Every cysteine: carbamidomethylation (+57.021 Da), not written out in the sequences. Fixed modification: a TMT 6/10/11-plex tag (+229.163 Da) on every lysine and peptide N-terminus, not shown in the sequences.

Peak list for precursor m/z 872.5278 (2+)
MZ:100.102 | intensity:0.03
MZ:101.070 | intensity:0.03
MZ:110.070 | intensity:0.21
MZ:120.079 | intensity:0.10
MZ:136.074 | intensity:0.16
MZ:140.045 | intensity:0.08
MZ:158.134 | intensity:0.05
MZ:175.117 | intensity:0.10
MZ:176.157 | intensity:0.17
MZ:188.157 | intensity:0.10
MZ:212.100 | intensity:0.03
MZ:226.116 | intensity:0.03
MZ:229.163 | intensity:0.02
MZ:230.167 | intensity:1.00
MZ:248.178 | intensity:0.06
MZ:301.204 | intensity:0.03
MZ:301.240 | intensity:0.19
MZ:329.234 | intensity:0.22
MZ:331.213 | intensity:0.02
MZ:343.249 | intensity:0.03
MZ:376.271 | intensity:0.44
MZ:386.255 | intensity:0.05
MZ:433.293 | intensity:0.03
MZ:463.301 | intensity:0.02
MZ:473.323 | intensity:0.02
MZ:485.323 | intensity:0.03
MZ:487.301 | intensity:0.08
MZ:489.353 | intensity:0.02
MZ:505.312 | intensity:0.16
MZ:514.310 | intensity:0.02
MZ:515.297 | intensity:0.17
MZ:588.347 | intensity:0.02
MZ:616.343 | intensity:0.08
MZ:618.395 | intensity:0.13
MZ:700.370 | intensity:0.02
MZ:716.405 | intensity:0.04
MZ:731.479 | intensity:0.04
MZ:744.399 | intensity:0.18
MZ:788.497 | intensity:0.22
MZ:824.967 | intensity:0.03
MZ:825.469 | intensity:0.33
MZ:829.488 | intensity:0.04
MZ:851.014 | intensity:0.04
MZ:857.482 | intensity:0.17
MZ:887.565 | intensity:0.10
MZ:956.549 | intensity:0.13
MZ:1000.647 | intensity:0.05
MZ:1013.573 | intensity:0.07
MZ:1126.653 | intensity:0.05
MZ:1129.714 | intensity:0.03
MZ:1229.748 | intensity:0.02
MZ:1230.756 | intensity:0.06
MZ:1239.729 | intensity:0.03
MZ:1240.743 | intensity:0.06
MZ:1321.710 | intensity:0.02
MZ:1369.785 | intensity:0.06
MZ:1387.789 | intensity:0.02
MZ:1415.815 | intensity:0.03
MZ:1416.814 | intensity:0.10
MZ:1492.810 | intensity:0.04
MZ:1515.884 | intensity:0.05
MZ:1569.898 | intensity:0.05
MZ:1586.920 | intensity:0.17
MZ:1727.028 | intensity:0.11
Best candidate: VGETQLVGLLEK
Match probability: 99%
Modified residues: only the fixed ones | Theoretical neutral mass: 1743.0548 Da | Error: -7.9 ppm | Bond coverage: 11 of 11 | Source protein: Programmed cell death protein 5 (NEMVEDRAFT_v1g165764, A7S2W2) | Position in protein: 95-106 | Measured neutral mass: 1743.041 Da
What each peak is: 101.070 imm Q | 230.167 intact tag | 301.240 a1 | 329.234 b1 | 376.271 y1 | 386.255 b2 | 487.301 a3 | 505.312 y2 | 515.297 b3 | 588.347 a4 | 616.343 b4 | 618.395 y3 | 716.405 a5 | 731.479 y4 | 744.399 b5 | 788.497 y5 | 829.488 a6 | 857.482 b6 | 887.565 y6 | 956.549 b7 | 1000.647 y7 | 1013.573 b8 | 1126.653 b9 | 1229.748 y9 | 1239.729 b10 | 1415.815 y11

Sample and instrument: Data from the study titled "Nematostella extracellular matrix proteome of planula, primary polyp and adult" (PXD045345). Sample source (organism): Nematostella vectensis. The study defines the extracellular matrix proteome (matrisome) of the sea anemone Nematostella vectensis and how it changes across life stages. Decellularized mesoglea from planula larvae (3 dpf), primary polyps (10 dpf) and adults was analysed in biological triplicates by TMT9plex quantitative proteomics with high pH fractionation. Proteins were proteolysed with trypsin. Data were collected on Q Exactive.